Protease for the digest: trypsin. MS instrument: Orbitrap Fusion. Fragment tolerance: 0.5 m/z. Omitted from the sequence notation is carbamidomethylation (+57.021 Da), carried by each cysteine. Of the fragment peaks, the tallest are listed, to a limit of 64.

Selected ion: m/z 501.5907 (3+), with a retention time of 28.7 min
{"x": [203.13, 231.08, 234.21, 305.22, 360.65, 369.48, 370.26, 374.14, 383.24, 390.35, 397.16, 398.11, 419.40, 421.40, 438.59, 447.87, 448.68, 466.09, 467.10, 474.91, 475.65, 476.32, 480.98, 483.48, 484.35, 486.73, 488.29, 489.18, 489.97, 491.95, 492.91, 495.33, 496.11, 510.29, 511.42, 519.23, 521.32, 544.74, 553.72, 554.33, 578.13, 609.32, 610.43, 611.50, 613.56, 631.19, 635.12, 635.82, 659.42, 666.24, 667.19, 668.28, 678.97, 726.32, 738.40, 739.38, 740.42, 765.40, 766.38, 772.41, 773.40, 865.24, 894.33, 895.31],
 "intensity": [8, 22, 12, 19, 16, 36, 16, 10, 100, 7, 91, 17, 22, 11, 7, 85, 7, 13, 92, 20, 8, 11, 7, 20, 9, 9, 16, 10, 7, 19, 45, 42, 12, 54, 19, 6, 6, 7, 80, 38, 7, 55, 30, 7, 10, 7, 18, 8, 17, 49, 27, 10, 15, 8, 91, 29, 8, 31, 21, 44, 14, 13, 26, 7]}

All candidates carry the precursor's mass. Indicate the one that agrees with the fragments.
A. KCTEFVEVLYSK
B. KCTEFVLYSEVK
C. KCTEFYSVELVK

A, that is, KCTEFVEVLYSK. Matched b and y ions: 19 for A, 11 for B and 7 for C.

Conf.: near certain
Fragment matches: 234.21: y2; 305.22: y5(2+); 369.48: y6(2+); 374.14: b6-H2O(2+); 383.24: b6(2+); 397.16: y3; 398.11: y3+i; 419.40: y7(2+); 438.59: b7-H2O(2+); 447.87: b7(2+); 488.29: b8-H2O(2+); 492.91: y8(2+); 510.29: y4; 511.42: y4+i; 519.23: b4; 544.74: b9-H2O(2+); 553.72: b9(2+); 609.32: y5; 666.24: b5; 667.19: b5+i; 678.97: b11(2+) or y11-H2O(2+); 738.40: y6; 739.38: y6+i; 765.40: b6; 894.33: b7; 895.31: b7+i